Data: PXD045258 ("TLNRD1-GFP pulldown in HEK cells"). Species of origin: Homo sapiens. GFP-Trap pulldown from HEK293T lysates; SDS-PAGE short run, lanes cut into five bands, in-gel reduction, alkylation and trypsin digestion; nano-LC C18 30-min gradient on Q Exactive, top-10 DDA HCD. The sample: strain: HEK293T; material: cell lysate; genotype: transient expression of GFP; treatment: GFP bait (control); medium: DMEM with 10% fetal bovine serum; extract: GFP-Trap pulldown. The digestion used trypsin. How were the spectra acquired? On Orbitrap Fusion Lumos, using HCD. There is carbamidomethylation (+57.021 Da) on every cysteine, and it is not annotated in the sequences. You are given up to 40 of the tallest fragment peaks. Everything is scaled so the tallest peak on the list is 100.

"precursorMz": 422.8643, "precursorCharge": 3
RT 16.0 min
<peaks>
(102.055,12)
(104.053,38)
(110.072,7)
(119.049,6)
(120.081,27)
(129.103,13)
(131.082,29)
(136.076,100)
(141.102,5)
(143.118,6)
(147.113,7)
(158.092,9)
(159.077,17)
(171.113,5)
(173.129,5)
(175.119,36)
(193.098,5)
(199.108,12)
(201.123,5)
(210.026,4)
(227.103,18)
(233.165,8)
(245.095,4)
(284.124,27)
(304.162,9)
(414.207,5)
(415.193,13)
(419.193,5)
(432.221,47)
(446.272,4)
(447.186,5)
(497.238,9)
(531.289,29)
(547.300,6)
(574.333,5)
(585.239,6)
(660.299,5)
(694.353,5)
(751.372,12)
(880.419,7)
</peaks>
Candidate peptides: {"SAMPEGYVQER": "confident"}
Calculated monoisotopic mass: 1265.5710 Da
Precursor mass error: +0.0 ppm
Stretches of unproven order: S1-A2, M3-P4
Marked peaks:
imm. E: 102.055
imm. M: 104.053
a2: 131.082
imm. Y: 136.076
y1-NH3: 158.092
b2: 159.077
y1: 175.119
internal-PE-CO: 199.108
internal-PE: 227.103
internal-PEG: 284.124
y2: 304.162
y3-H2O: 414.207
y3-NH3: 415.193
y3: 432.221
internal-PEGY: 447.186
y4: 531.289
y5: 694.353
y6: 751.372
y7: 880.419